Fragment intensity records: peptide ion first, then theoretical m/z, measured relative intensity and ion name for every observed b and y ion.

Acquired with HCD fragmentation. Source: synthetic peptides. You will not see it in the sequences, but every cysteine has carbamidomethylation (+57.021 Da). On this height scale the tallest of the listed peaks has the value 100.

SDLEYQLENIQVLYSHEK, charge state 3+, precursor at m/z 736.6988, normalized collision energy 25
147.113	1	y1
203.066	10	b2
316.150	19	b3
388.701	2	y6^2+
445.193	19	b4
500.246	6	y4
558.806	2	y9^2+
608.256	8	b5
615.828	5	y10^2+
663.310	15	y5
680.349	18	y11^2+
736.891	67	y12^2+
776.394	13	y6
800.920	33	y13^2+
875.462	9	y7
882.452	100	y14^2+
946.973	49	y15^2+
1003.521	34	y8
1061.029	2	y17^2+
1092.484	2	b9
1116.605	2	y9
1230.648	7	y10
1359.690	2	y11
1472.774	3	y12

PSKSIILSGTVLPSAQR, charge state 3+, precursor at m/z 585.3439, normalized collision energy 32
175.119	3	y1
185.092	2	b2
279.653	25	y5^2+
313.187	3	b3
336.195	5	y6^2+
374.215	2	y3
436.253	1	y8^2+
442.266	1	b9^2+
461.247	8	y4
492.790	4	b10^2+
513.303	3	b5
558.299	100	y5
626.387	7	b6
671.383	24	y6
739.471	4	b7
770.452	8	y7
826.503	2	b8
871.500	4	y8
883.525	2	b9
928.521	3	y9
984.572	4	b10
1015.553	3	y10
1083.641	4	b11
1196.725	1	b12

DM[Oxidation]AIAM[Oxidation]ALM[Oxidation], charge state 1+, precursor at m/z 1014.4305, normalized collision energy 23
166.053	2	y1
263.070	2	b2
279.137	6	y2
334.107	8	b3
350.174	8	y3
447.191	15	b4
497.210	49	y4
518.228	17	b5
568.247	82	y5
665.263	49	b6
681.331	14	y6
736.300	89	b7
752.368	14	y7
849.384	100	b8

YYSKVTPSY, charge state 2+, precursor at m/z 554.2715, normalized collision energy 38
182.081	70	y1
269.113	43	y2
327.134	22	b2
366.166	100	y3
414.166	9	b3
467.214	40	y4
542.261	4	b4
566.282	2	y5
641.329	15	b5
694.377	4	y6
742.377	11	b6
781.409	23	y7
926.462	3	b8
944.472	5	y8

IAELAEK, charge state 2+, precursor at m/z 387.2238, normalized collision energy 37
147.113	84	y1
185.128	82	b2
276.155	69	y2
314.171	100	b3
347.193	92	y3
460.277	41	y4
589.319	17	y5
660.356	40	y6

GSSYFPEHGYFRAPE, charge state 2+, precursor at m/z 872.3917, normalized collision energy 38
145.061	4	b2
148.060	4	y1
232.093	9	b3
245.113	29	y2
395.156	5	b4
472.251	11	y4
488.735	39	y8^2+
553.257	3	y9^2+
601.783	13	y10^2+
619.320	15	y5
675.317	7	y11^2+
782.383	16	y6
839.405	73	y7
976.464	53	y8
1105.506	20	y9
1202.559	100	y10
1349.627	13	y11

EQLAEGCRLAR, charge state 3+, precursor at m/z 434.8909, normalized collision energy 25
175.119	2	y1
258.108	4	b2
338.190	1	y5^2+
366.700	33	y6^2+
431.222	45	y7^2+
466.740	100	y8^2+
523.282	91	y9^2+
587.311	3	y10^2+

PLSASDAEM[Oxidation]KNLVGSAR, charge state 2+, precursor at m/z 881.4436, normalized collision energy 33
175.119	26	y1
211.144	69	b2
246.156	6	y2
298.176	64	b3
333.188	13	y3
369.213	20	b4
390.210	100	y4
456.245	15	b5
489.278	50	y5
560.793	4	y10^2+
571.272	38	b6
596.311	14	y11^2+
602.362	37	y6
642.309	12	b7
653.825	3	y12^2+
697.341	24	y13^2+
716.405	75	y7
732.859	19	y14^2+
771.352	20	b8
776.375	81	y15^2+
832.917	36	y16^2+
844.500	50	y8
991.535	24	y9
1046.482	9	b10
1120.578	27	y10
1191.615	41	y11
1273.609	4	b12
1306.642	20	y12
1372.678	10	b13
1393.674	30	y13
1464.711	14	y14
1551.743	19	y15